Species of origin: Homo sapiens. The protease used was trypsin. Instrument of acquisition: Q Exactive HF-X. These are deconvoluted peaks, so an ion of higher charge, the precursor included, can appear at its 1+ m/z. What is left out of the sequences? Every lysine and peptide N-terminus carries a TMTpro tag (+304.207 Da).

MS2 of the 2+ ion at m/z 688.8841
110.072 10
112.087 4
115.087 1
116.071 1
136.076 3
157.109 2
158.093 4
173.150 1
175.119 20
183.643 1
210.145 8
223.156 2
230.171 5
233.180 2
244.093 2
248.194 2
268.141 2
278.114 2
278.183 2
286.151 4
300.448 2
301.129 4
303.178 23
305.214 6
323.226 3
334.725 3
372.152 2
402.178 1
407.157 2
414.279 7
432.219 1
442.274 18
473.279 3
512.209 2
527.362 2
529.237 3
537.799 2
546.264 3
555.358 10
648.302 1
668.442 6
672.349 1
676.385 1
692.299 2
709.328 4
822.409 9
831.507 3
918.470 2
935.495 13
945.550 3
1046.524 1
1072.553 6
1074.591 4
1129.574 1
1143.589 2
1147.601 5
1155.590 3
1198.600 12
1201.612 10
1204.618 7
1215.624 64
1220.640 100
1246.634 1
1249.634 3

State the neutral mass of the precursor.
1375.754 Da [(m/z − 1.00728) × 2].

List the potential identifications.
HILYNEQR
Assignment confidence: 0.99
Also possible: n/a

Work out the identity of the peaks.
y2 = 303.178, y1 = 175.119, b1 = 442.274, y7 = 935.495, imm. H = 110.072, b2 = 555.358, y6 = 822.409, a1 = 414.279, b3 = 668.442, whole tag = 305.214, y2-NH3 = 286.151, imm. R-NH3 = 112.087, y1-NH3 = 158.093, y5 = 709.328, b6 = 1074.591, b4 = 831.507, y4-NH3 = 529.237, imm. Y = 136.076, b5(2+) = 473.279, y4 = 546.264, b5 = 945.550, a2 = 527.362, b6(2+) = 537.799, y7-NH3 = 918.470, internal NEQ = 372.152, internal YNE = 407.157, y5-NH3 = 692.299, y1-H2O = 157.109, y3 = 432.219

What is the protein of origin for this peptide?
Signal transducer and activator of transcription 5A (STAT5A, P42229), residues 111 to 118; it is shared, with other genes numbering 1.

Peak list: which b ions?
b1, b2, b3, b4, b5 and b6.

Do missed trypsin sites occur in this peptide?
There are none.

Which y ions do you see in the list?
y1, y2, y3, y4, y5, y6 and y7.